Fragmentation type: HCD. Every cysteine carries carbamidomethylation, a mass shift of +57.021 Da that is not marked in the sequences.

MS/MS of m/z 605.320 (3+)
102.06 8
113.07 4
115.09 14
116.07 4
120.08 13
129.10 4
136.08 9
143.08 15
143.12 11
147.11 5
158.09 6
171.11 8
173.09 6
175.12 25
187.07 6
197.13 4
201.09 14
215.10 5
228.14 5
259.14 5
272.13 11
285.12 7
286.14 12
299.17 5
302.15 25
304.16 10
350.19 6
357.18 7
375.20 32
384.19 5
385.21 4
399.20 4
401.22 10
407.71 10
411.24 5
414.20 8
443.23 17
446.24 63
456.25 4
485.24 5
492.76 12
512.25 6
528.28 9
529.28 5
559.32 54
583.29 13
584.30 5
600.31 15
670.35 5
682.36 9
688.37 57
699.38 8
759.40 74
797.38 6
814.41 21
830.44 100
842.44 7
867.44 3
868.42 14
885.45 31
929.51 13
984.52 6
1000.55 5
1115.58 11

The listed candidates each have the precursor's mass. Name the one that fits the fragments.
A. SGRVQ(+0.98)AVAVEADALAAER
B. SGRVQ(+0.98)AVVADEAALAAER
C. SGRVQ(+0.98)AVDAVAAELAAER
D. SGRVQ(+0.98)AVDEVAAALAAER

Answer: C
Ion types: b and y; matched: 10 for A, 13 for B, 22 for C and 13 for D.

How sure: 85%
Alternatives: SGR(+0.98)VQAVDAVAAELAAER | 15%
Fragment annotation under the best match:
102.06,immonium E
115.09,int(AA-CO)
143.08,int(AA)
143.12,int(AV-CO)
158.09,y1-NH3
171.11,int(AV)
173.09,int(Q(+0.98)A-CO)
175.12,y1
187.07,int(DA)
201.09,int(Q(+0.98)A)
215.10,int(VD)
272.13,int(AAE)
286.14,int(AVD)
304.16,y2
350.19,b7 2+
357.18,int(AVDA)
375.20,y3
385.21,int(VDAV)
399.20,b8-NH3 2+
407.71,b8 2+
443.23,b9 2+
446.24,y4
492.76,b10 2+
512.25,b5-NH3
528.28,b11 2+
529.28,b5
559.32,y5
583.29,b6-NH3
600.31,b6
670.35,y6-H2O
682.36,b7-NH3
688.37,y6
699.38,b7
759.40,y7
797.38,b8-NH3
814.41,b8
830.44,y8
867.44,b9-H2O
868.42,b9-NH3
885.45,b9
929.51,y9
984.52,b10
1000.55,y10
1115.58,y11